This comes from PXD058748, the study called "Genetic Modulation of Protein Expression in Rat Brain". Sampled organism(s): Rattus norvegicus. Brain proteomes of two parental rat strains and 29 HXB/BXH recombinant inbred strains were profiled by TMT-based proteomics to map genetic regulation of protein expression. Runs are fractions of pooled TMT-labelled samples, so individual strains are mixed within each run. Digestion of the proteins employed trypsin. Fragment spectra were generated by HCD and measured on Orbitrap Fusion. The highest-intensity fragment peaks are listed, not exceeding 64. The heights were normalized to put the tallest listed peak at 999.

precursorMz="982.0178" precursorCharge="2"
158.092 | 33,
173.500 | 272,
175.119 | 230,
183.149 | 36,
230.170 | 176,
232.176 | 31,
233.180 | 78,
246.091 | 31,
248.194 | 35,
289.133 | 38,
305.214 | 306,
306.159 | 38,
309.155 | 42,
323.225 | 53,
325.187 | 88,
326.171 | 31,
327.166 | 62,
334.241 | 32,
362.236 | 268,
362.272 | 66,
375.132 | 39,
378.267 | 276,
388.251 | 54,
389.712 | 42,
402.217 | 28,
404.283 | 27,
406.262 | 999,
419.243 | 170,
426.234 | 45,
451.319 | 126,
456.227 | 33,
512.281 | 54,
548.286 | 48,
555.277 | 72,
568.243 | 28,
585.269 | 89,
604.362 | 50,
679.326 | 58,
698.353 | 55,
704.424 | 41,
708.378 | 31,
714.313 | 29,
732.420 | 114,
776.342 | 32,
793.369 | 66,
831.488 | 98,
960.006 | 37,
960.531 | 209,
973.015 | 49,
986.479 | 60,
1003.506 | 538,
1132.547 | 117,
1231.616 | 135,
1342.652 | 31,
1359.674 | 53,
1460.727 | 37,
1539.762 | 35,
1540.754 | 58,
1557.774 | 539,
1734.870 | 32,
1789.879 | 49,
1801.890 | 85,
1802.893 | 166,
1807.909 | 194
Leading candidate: (+304.21)-TPTQVEPLNMEIMR [99%]
Mods: a TMTpro tag on the N-terminus
Chemical formula: C78[13C]7H144N20[15N]2O26S2
Theoretical neutral mass: 1962.0239 Da
Mass error: -1.5 ppm
Bond coverage: 12 of 13
Residues whose order the peaks leave open: P7-L8
Fragment ions: 175.12 -> y1+, 306.16 -> y2+, 419.24 -> y3+, 548.29 -> y4+, 679.33 -> y5+, 793.37 -> y6+, 1003.51 -> y8+, 1132.55 -> y9+, 1231.62 -> y10+, 1359.67 -> y11+, 1460.73 -> y12+, 1557.77 -> y13+, 406.26 -> b1+, 604.36 -> b3+, 732.42 -> b4+, 831.49 -> b5+, 960.53 -> b6+, 158.09 -> y1-NH3+, 289.13 -> y2-NH3+, 402.22 -> y3-NH3+, 776.34 -> y6-NH3+, 986.48 -> y8-NH3+, 1342.65 -> y11-NH3+, 1539.76 -> y13-H2O+, 1540.75 -> y13-NH3+, 378.27 -> a1+, 704.42 -> a4+, 973.02 -> prec-H2O++, 246.09 -> int. NM, 309.16 -> int. PTQ-H2O, 325.19 -> int. PLN, 326.17 -> int. VEP, 327.17 -> int. PTQ, 375.13 -> int. NME, 426.23 -> int. PTQV, 456.23 -> int. PLNM, 555.28 -> int. PTQVE, 585.27 -> int. PLNME, 698.35 -> int. PLNMEI, 305.21 -> tag ion